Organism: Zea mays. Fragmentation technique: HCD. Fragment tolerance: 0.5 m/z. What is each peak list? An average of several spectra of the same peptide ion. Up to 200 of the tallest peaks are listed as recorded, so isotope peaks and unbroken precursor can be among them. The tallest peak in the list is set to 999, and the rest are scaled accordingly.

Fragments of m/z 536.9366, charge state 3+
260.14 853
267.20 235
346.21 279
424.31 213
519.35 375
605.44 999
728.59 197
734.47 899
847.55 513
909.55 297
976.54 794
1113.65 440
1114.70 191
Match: TWAHHELEMVLSR - 90%
Modifications: none | Explained intensity: 78%
Identified fragments: y5 605.44, y6 734.47, y7 847.55, y7(2+) 424.31, y8 976.54, y9 1113.65, a2 260.14, y9+i 1114.70